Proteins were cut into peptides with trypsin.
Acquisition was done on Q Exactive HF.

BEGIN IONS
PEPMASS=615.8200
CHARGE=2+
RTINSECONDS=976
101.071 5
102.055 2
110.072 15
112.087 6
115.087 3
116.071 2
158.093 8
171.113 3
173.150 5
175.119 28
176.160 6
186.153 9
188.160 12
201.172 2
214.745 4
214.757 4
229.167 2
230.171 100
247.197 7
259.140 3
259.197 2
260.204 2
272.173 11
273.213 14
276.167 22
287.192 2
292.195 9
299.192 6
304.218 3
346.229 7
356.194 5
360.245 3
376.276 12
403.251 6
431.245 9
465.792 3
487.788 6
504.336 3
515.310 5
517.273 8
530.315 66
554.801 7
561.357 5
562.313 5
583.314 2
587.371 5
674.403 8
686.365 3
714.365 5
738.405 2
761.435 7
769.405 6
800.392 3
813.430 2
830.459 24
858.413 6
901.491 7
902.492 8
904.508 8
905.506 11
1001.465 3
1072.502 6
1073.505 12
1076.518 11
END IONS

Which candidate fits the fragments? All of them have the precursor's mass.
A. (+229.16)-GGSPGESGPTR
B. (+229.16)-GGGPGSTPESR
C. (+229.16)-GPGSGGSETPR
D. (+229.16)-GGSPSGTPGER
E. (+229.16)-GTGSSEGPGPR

The answer is A. How many b and y ions match? 9 for A, 2 for B, 4 for C, 4 for D and 3 for E.

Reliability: 99%
Peak labels: 175.119: y1, 276.167: y2, 517.273: y5, 259.140: y5^2+, 800.392: y8, 287.192: b1, 431.245: b3, 714.365: b6, 858.413: b8, 158.093: y1-NH3, 356.194: y3-NH3, 259.197: a1, 403.251: a3, 686.365: a6, 102.055: E immonium, 112.087: R-NH3 immonium, 230.171: intact tag